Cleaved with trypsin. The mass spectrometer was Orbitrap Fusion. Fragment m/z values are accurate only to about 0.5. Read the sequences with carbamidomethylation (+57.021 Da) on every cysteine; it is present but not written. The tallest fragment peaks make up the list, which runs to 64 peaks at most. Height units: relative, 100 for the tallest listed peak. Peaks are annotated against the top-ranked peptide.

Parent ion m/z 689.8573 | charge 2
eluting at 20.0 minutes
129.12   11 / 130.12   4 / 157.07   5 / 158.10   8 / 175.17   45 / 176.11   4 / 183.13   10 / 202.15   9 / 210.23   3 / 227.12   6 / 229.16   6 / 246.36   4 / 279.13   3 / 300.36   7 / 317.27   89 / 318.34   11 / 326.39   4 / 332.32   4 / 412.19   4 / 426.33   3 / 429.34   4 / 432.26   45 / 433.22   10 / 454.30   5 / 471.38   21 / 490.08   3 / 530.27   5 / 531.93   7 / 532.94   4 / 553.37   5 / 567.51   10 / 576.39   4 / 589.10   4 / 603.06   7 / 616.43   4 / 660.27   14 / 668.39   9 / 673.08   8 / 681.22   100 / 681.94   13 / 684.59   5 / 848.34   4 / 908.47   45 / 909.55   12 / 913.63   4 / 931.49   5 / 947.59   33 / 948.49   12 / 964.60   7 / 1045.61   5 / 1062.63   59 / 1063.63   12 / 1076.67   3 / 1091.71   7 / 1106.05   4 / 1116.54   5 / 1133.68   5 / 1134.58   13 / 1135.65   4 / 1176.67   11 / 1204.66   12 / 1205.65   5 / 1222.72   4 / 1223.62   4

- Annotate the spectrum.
  175.17 y1 | 246.36 y2 | 317.27 y3 | 432.26 y4 | 908.47 y8 | 576.39 y10++ | 471.38 b4 | 947.59 b8 | 1062.63 b9 | 1204.66 b11 | 157.07 y1-H2O | 158.10 y1-NH3 | 229.16 y2-NH3 | 530.27 y5-NH3 | 1134.58 y10-NH3 | 210.23 b2-H2O | 454.30 b4-NH3 | 1045.61 b9-NH3 | 1116.54 b10-NH3 | 1176.67 a11 | 567.51 b10++ or y10-H2O++ | 681.22 precursor-H2O++ | 433.22 y4 isotope | 909.55 y8 isotope | 948.49 b8 isotope | 1063.63 b9 isotope | 1135.65 y10-NH3 isotope | 1205.65 b11 isotope

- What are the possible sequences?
  KVSRPTYDDAAR
Confidence in the match: very high

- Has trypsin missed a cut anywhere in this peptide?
  1, namely after K1.